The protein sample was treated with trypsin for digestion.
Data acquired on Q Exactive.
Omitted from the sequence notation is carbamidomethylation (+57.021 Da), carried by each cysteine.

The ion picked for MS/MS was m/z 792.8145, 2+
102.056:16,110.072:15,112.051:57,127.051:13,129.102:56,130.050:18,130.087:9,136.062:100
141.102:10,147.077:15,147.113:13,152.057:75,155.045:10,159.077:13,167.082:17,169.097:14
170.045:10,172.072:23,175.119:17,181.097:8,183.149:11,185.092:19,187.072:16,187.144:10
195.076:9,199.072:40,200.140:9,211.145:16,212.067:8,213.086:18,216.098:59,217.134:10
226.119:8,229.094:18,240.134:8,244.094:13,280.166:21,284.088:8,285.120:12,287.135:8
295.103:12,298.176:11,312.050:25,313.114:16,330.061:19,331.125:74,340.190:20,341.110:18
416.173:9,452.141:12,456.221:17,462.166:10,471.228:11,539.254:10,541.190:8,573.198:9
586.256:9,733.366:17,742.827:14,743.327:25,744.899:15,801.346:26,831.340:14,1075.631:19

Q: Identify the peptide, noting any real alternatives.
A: GNGEEAKPLEMDS[Phospho]Q - secure

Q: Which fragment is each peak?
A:
* 331.125 = y3-98
* 216.098 = y2-98
* 801.346 = y7-98
* 172.072 = b2
* 130.050 = y1-17
* 229.094 = b3
* 341.110 = b4-17
* 102.056 = imm E
* 147.077 = y1
* 471.228 = int(PLEM)
* 462.166 = y4-98
* 155.045 = b2-17
* 586.256 = int(PLEMD)
* 541.190 = b6-17
* 212.067 = b3-17

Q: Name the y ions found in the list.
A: y1.